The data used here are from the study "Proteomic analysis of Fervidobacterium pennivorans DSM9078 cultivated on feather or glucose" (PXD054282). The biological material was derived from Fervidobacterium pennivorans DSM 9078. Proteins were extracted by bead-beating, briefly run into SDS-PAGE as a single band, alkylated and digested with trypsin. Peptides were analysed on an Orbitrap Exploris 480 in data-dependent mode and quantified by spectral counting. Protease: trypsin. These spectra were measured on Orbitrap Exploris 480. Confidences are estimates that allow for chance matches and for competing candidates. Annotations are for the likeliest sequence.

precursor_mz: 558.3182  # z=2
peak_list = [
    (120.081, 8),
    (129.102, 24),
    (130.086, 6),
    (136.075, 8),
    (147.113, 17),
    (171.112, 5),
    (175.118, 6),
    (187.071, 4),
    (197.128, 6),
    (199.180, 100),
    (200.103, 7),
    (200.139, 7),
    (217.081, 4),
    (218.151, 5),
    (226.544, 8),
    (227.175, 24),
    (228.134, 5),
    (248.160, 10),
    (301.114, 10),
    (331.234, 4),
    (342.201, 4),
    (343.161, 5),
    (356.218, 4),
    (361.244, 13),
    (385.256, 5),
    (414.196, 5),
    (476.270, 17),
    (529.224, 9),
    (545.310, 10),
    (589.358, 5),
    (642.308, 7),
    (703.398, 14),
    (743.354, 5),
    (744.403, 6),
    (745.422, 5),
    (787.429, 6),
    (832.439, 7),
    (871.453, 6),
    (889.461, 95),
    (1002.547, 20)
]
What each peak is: 129.102 is y1-H2O | 130.086 is y1-NH3 | 147.113 is y1 | 171.112 is LG internal | 187.071 is GE internal | 199.180 is a2 | 200.139 is NI-CO internal | 227.175 is b2 | 228.134 is NI internal | 248.160 is y2 | 301.114 is GEN internal | 342.201 is IDL internal | 343.161 is NID internal | 361.244 is y3 | 414.196 is LGEN internal | 476.270 is y4 | 589.358 is y5 | 703.398 is y6 | 832.439 is y7 | 871.453 is y8-H2O | 889.461 is y8 | 1002.547 is y9
ID: LLGENIDLTK
Probability correct: 0.99
Modified residues: none | Chemical formula: C49H86N12O17 | Precursor mass error: -1.4 ppm | Matched intensity: 78% | Cleavages seen: 9 of 9 | Species: Fervidobacterium pennivorans